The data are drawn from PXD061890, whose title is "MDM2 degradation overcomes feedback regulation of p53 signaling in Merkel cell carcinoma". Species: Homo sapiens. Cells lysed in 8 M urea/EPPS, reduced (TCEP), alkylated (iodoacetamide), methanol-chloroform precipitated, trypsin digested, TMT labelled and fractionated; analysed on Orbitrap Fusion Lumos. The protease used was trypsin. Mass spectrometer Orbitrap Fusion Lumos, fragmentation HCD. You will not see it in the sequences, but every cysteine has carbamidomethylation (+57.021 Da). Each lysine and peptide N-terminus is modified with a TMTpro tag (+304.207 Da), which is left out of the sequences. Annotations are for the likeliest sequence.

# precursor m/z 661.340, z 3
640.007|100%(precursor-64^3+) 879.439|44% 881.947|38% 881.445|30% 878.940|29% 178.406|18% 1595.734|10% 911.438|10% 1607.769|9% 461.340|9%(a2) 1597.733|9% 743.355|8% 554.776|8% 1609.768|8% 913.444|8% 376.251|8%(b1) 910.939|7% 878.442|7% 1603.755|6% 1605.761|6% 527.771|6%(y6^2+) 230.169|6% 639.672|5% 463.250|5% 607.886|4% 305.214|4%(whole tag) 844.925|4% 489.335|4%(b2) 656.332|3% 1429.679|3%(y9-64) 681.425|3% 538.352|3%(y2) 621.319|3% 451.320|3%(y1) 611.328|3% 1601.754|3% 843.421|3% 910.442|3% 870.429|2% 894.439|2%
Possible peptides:
- AIM[Oxidation]YEETTYSK + a sodium ion in place of a proton (+21.982 Da) (site open)	0.35
- anything else	0.65